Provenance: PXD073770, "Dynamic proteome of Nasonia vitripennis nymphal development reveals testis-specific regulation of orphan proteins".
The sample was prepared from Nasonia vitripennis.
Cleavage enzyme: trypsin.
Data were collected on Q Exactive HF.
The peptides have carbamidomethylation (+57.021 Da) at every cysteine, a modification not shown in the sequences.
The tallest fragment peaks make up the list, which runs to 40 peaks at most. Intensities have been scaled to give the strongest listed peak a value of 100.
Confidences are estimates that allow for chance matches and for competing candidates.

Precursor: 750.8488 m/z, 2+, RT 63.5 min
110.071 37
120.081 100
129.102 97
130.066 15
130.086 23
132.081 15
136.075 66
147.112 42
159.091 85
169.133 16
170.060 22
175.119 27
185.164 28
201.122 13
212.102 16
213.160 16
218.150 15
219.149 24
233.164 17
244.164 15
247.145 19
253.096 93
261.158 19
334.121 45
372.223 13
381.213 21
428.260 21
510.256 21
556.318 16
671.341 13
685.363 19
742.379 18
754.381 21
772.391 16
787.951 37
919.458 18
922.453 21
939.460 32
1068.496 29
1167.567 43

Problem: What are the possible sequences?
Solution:
1) WM[Oxidation]VEGQMIEYAK 99%

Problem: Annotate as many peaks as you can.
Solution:
* 129.10 = y1-18
* 130.09 = y1-17
* 136.08 = imm(Y)
* 147.11 = y1
* 159.09 = imm(W)
* 201.12 = y2-17
* 218.15 = y2
* 334.12 = b2
* 381.21 = y3
* 510.26 = y4
* 754.38 = y6
* 939.46 = y8
* 1068.50 = y9
* 1167.57 = y10

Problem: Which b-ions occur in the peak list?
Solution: b2.

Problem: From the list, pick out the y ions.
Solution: y1, y2, y3, y4, y6, y8, y9 and y10.